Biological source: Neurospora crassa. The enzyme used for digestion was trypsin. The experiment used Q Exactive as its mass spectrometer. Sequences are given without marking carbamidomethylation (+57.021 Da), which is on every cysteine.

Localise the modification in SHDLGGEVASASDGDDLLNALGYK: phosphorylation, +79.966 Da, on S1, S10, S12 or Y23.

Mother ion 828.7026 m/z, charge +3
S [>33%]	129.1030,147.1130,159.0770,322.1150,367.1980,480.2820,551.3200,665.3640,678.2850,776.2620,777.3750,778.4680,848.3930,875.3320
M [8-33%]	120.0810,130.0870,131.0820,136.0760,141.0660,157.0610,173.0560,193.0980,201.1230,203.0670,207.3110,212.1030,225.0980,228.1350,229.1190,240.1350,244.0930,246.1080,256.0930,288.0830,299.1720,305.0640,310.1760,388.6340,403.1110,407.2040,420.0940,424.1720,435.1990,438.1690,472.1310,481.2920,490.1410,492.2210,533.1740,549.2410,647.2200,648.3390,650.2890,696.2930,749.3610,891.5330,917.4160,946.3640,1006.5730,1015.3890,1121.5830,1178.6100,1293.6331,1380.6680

Site = S1; peptide = S[+79.9663]HDLGGEVASASDGDDLLNALGYK. The observation of b4+ at 533.1740, b7+ at 776.2620 and b8+ at 875.3320 is consistent with S1 and inconsistent with S10. Modification at S1 explains b4+ at 533.1740, b7+ at 776.2620 and b8+ at 875.3320; modification at S12 does not. The signal assigned to y3+ at 367.1980, y6+ at 665.3640 and b7+ at 776.2620 is compatible with S1 and not with Y23.

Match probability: 0.98
Fragment annotation: 129.1030: y1-H2O+ | 130.0870: y1-NH3+ | 131.0820: AS-CO internal | 136.0760: imm(Y) | 141.0660: AS-H2O internal | 147.1130: y1+ | 159.0770: AS internal | 173.0560: DG internal | 201.1230: DL-CO internal | 203.0670: SD internal | 228.1350: LN internal | 229.1190: DL internal | 244.0930: GGE internal | 246.1080: SAS internal | 288.0830: DGD internal | 299.1720: LNA internal | 305.0640: b2+ | 310.1760: y2+ | 322.1150: b3-H3PO4+ | 367.1980: y3+ | 388.6340: b7++ | 403.1110: DGDD internal | 420.0940: b3+ | 435.1990: b4-H3PO4+ | 438.1690: b8++ | 480.2820: y4+ | 492.2210: b5-H3PO4+ | 533.1740: b4+ | 549.2410: b6-H3PO4+ | 551.3200: y5+ | 647.2200: b6+ | 648.3390: y6-NH3+ | 665.3640: y6+ | 678.2850: b7-H3PO4+ | 776.2620: b7+ | 848.3930: b9-H3PO4+ | 875.3320: b8+ | 891.5330: y8+ | 946.3640: b9+ | 1015.3890: b10-H2O+ | 1121.5830: y10+ | 1178.6100: y11+ | 1293.6331: y12+ | 1380.6680: y13+